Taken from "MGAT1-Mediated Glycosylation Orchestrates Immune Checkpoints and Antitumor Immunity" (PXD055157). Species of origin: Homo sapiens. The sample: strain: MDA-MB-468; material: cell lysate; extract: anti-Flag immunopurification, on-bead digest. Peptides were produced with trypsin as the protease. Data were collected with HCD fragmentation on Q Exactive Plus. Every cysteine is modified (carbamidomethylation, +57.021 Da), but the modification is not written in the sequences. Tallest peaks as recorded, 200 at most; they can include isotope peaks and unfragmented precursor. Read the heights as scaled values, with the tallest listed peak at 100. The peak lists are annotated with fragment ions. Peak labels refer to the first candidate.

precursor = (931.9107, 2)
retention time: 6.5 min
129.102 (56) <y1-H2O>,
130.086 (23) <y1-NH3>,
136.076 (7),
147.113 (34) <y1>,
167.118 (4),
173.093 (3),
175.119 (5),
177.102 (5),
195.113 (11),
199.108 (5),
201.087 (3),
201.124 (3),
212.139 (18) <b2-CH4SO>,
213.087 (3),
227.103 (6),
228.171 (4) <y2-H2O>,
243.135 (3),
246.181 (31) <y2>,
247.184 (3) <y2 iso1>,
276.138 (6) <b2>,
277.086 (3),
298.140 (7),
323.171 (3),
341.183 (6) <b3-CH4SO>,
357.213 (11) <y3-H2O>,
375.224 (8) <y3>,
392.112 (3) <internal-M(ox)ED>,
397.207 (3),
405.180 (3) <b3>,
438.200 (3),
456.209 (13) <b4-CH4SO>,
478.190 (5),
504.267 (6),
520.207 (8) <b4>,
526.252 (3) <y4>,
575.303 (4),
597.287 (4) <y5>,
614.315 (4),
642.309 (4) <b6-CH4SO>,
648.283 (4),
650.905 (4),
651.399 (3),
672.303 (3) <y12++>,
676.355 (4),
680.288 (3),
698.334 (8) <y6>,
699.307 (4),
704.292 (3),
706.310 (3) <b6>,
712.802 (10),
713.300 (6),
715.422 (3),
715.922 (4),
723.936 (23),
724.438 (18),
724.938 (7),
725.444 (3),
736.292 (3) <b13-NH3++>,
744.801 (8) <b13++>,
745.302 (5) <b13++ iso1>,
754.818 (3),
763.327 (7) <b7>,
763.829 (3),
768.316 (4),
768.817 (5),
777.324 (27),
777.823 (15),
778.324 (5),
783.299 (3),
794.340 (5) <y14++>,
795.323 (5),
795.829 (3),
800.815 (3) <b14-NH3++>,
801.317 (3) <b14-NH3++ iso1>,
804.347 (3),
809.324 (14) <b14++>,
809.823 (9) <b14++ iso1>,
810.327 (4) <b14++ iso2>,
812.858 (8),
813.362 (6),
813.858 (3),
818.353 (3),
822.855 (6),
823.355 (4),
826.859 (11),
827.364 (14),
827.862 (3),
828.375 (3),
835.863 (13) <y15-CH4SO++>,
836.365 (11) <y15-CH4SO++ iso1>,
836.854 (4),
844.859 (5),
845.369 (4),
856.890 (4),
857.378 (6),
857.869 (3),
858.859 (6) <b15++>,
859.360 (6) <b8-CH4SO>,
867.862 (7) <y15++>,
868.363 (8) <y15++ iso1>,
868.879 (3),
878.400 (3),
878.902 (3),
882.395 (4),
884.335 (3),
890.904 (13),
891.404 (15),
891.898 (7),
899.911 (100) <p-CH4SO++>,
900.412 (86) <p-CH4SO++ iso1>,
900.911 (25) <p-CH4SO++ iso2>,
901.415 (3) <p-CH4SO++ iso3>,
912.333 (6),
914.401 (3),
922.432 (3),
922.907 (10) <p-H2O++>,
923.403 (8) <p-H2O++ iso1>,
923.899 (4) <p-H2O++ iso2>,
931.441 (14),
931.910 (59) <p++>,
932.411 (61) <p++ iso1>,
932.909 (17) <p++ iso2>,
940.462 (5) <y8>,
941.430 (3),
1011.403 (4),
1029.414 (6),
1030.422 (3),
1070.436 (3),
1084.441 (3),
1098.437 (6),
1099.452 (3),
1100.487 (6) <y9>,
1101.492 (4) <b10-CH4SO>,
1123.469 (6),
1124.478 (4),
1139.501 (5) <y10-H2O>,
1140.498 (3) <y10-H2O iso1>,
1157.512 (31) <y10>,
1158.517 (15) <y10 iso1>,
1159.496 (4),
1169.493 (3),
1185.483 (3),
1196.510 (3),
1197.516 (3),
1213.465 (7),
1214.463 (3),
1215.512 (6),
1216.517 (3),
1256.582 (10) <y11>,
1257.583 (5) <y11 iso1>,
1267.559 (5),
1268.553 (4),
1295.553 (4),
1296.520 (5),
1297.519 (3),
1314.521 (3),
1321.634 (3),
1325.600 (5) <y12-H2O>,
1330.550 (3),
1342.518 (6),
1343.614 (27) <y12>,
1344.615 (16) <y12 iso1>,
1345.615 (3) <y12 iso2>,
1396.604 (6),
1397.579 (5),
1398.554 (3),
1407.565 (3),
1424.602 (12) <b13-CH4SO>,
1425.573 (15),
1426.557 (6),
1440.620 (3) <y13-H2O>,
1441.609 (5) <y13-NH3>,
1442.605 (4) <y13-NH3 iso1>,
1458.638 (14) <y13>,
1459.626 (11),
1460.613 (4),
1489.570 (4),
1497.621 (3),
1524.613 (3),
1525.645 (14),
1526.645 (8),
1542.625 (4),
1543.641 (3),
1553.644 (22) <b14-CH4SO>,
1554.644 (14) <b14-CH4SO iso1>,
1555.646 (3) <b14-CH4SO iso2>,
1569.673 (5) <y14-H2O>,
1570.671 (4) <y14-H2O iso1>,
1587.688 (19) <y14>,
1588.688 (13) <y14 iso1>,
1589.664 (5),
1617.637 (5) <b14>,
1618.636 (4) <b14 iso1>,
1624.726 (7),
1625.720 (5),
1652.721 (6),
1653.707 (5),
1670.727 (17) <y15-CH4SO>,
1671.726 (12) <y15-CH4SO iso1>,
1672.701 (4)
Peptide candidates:
1. KM(ox)EDSVGCLETAEEVK + a sodium ion in place of a proton (+21.982 Da) (site open) | 0.90
From protein: Myosin-9 (MYH9, P35579)
Location: 1372-1387
Neutral mass: 1861.807 Da